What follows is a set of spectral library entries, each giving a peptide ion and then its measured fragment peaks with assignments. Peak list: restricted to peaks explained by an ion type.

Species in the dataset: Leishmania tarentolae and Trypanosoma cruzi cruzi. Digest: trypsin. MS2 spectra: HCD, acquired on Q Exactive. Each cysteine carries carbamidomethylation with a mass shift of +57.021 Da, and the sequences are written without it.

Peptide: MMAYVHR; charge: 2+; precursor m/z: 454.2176
72.081	22 imm. V
104.053	100 imm. M
110.072	25 imm. H
112.087	17 imm. R-NH3
136.076	49 imm. Y
157.108	4 y1-H2O
158.092	6 y1-NH3
175.090	6 int. MA-CO
175.119	68 y1
203.085	4 int. MA
235.093	72 a2
263.088	33 b2
295.151	7 y2-NH3
312.178	17 y2
316.114	4 b3-H2O
334.125	11 b3
411.247	20 y3
574.307	29 y4
628.322	7 y5-NH3
645.348	88 y5
776.388	24 y6
Match confidence: near certain

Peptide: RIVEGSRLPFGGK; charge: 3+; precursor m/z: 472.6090
101.108	6 imm. K
102.056	5 imm. E
112.087	6 imm. R-NH3
120.081	11 imm. F
129.102	100 y1-H2O
130.086	59 y1-NH3
147.113	49 y1
183.150	12 int. LP-CO
186.123	14 y2-H2O
187.108	7 y2-NH3
204.134	30 y2
211.144	5 int. LP
253.167	5 b2-NH3
261.156	29 y3
270.193	6 b2
302.151	5 int. PFG
369.260	4 b3
399.732	18 b7++
408.219	5 y4
456.274	19 b8++
459.761	9 y9++
466.935	8 p-NH3+++
467.266	9 p-NH3+++ isotope
470.307	6 a4
498.303	14 b4
505.278	19 y5
578.337	10 b10++
606.846	32 b11++
621.360	29 y12-H2O++
626.844	5 b12-NH3++
630.361	6 y12++
635.357	43 b12++
781.435	11 b7-NH3
894.516	10 b8-NH3
1146.620	4 y11
Match confidence: near certain